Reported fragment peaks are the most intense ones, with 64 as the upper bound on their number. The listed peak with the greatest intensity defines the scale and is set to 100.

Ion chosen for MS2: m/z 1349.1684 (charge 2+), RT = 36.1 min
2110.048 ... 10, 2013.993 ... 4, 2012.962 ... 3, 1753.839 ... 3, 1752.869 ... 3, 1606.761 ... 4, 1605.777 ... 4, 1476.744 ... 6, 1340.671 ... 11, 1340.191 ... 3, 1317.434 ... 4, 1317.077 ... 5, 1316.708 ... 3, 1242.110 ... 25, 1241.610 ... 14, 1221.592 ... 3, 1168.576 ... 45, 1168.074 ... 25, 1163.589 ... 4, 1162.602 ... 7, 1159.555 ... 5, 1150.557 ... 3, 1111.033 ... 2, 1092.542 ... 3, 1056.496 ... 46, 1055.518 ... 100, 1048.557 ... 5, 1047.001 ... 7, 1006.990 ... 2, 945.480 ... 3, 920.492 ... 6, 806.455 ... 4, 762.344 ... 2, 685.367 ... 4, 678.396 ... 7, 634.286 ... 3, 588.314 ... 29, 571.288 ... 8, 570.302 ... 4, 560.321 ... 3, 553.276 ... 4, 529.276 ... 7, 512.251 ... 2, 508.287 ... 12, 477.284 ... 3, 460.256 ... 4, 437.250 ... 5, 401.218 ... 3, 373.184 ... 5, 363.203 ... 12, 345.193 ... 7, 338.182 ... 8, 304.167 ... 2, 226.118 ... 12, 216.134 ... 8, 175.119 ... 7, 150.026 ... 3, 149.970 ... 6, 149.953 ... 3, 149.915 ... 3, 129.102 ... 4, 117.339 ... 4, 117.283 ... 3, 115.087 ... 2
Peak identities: [(1055.518, "y17^2"), (1168.576, "y19^2 13C"), (588.314, "b5"), (1168.074, "y19^2"), (1242.110, "y20^2 13C"), (1241.610, "y20^2"), (363.203, "b3"), (508.287, "y4"), (226.118, "PQ internal"), (1340.671, "prec-NH3^2"), (2110.048, "y17"), (216.134, "b2"), (338.182, "y2"), (571.288, "b5-NH3"), (175.119, "y1"), (1162.602, "y10"), (678.396, "y6"), (1047.001, "y17-NH3^2"), (345.193, "b3-H2O"), (1476.744, "y12"), (920.492, "y8"), (1159.555, "y19-NH3^2"), (1048.557, "y9"), (437.250, "y3"), (806.455, "y7"), (460.256, "b4"), (685.367, "b6"), (570.302, "b5-H2O"), (1605.777, "y13"), (634.286, "PPYFE internal"), (560.321, "a5"), (2012.962, "y16"), (1221.592, "b10"), (1092.542, "b9"), (945.480, "b8"), (1752.869, "y14"), (1006.990, "y16^2"), (1111.033, "y18-NH3^2"), (762.344, "PPYFEQ internal")]
Assignment: SKFPQPPYFEQWNQNQGIAVYR
Estimated confidence: almost certain, 99%
Chemical formula: C126H177N33O34; Calculated mass: 2696.3136 Da; Bonds covered: 17 of 21; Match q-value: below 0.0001; From protein: Beta-galactosidase (Amuc_0771, B2UQ71); Protein positions: 411-432; Taxon: Akkermansia muciniphila

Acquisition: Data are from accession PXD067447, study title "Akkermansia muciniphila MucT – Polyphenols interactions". The biological source of the sample is Akkermansia muciniphila ATCC BAA-835. Recorded for this sample: strain: MucT (ATCC BAA-835); material: cells; medium: basal medium; treatment: vehicle control; time: 12 h. Digested with trypsin. MS2 spectra: HCD, acquired on Orbitrap Exploris 480.